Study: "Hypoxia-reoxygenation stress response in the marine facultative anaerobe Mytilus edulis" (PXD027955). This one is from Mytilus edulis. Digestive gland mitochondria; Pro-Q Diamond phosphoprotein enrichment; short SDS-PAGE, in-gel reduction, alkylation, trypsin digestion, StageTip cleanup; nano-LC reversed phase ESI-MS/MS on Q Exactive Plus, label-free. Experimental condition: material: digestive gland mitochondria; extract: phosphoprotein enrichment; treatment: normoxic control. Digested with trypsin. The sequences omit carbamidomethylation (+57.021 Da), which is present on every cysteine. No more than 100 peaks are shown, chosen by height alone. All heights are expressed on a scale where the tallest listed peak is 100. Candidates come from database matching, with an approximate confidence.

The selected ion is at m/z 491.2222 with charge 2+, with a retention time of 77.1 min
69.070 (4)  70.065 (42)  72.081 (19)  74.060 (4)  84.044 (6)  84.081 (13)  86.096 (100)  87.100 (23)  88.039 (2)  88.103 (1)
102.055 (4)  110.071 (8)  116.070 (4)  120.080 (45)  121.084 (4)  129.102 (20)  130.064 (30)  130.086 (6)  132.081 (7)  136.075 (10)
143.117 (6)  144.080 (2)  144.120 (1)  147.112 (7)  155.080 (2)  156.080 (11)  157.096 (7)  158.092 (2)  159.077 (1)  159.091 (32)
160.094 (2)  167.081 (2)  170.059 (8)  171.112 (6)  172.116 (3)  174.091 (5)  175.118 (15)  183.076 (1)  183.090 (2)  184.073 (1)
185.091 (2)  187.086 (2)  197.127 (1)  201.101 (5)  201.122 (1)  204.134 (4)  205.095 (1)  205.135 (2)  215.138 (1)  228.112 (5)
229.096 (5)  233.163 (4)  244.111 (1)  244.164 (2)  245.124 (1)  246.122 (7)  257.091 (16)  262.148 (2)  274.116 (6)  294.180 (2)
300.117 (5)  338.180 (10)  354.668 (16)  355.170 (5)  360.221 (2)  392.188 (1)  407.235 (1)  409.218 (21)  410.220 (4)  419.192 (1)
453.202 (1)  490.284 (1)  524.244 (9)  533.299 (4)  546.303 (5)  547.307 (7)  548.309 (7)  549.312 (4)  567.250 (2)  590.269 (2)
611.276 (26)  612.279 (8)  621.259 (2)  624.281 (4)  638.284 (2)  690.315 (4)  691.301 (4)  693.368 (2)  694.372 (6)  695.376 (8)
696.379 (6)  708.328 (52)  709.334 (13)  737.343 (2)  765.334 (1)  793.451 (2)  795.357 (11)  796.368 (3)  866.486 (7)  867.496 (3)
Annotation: {"70.065": "immonium P", "88.039": "immonium D", "120.080": "immonium F", "121.084": "immonium F+i", "158.092": "y1-NH3", "159.091": "immonium W", "160.094": "immonium W+i", "175.118": "y1", "245.124": "y2-NH3", "246.122": "a2", "262.148": "y2", "274.116": "b2", "300.117": "PSD internal", "354.668": "y6(2+)", "355.170": "y6(2+)+i", "392.188": "y3-NH3", "409.218": "y3", "410.220": "y3+i", "524.244": "y4", "611.276": "y5", "612.279": "y5+i", "690.315": "y6-H2O", "691.301": "y6-NH3", "708.328": "y6", "709.334": "y6+i", "795.357": "y7"}
Best hit: WSPSDFSR
Confidence: 99%
Molecular formula: C44H60N12O14 | Theoretical neutral mass: 980.4352 Da | Precursor error: -5.4 ppm | Share of listed intensity explained: 41% | Bonds covered: 7 of 7 | Species: Mytilus edulis | Observed mass: 980.430 Da | Order not shown by the fragments: none